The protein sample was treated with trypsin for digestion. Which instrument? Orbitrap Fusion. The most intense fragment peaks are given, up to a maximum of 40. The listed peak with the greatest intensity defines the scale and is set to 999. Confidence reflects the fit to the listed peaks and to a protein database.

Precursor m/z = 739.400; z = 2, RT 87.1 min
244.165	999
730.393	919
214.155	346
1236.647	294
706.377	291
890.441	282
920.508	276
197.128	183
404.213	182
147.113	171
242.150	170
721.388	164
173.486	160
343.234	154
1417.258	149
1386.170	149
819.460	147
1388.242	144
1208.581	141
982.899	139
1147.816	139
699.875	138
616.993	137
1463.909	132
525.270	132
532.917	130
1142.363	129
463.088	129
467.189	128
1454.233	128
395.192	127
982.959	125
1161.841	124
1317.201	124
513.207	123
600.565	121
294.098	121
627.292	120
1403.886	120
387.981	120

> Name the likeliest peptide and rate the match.
QLSTQTLSFEVPK, 99%

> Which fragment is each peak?
y1 = 147.113; internal VP = 197.128; a2 = 214.155; b2 = 242.150; y2 = 244.165; y3 = 343.234; y6 = 706.377; precursor-H2O 2+ = 730.393; y7 = 819.460; y8 = 920.508; y11 = 1236.647

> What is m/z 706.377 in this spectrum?
Ion y6 is the peak at m/z 706.377: the last 6 residues (SFEVPK), charge 1+.

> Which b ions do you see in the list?
b2.